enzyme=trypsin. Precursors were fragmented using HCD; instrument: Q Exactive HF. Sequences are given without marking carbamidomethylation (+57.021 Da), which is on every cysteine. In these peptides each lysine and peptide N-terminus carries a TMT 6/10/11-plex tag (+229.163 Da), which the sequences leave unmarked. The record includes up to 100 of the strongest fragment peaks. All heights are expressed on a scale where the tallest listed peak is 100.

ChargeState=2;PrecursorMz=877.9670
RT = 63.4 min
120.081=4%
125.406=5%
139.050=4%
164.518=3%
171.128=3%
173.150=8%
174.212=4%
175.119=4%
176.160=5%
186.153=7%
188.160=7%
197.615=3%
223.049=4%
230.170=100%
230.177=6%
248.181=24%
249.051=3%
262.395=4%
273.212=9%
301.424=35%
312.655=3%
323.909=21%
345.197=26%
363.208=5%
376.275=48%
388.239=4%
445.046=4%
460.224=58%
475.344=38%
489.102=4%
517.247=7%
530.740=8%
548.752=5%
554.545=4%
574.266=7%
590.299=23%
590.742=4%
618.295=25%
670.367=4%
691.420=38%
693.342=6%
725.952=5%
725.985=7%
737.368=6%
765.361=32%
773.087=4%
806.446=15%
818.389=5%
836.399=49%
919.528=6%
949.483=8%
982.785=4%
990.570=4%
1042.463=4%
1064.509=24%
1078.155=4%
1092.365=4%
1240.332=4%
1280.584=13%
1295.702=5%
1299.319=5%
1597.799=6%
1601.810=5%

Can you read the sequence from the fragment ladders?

Precursor neutral mass is 1753.919 Da (m/z 877.9670, charge state 2+).

y-ion series, C-terminus onward, starting at 19.018 (water plus a proton):
y1 376.275: +357.257 = K(+229.16)
y2 475.344: +99.069 = V
y4 691.420: +216.076 = a gap consistent with D + T, or E + S
y5 806.446: +115.026 = D
y6 919.528: +113.082 = L/I
y7 990.570: +71.042 = A
y? 1295.702: +305.132 = a gap (residues unknown)
End of the y ladder to MH+: 459.22 = a mass that would fit D + D, after taking off the terminal +229.16

b series, reading in from the N-terminus, initial value a proton (1.007):
b1 345.197: +344.190 = D with the terminal +229.16
b2 460.224: +115.027 = D
b3 517.247: +57.023 = G
b4 618.295: +101.048 = T
b5 765.361: +147.066 = F
b6 836.399: +71.038 = A
b7 949.483: +113.084 = L/I
b8 1064.509: +115.026 = D
b10 1280.584: +216.075 = a gap consistent with D + T, or E + S
Final b -> MH+ less water: 456.33 = a gap consistent with K(+229.16) + V

These steps get as far as DDGTFALD[216.075]VK, leaving the gaps open. Leu and Ile weigh the same, so both are written L.

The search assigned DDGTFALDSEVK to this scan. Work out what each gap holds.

The gap of 216.075 is SE, calculated 216.075.
Calculated mass 1753.914 Da; observed 1753.919 Da.

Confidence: 0.99
Annotated peaks:
120.081 → Imm-F
230.170 → whole tag
345.197 → b1
376.275 → y1
460.224 → b2
475.344 → y2
517.247 → b3
590.299 → a4
618.295 → b4
691.420 → y4
737.368 → a5
765.361 → b5
806.446 → y5
818.389 → b6-H2O
836.399 → b6
919.528 → y6
949.483 → b7
990.570 → y7
1064.509 → b8
1280.584 → b10
1295.702 → y10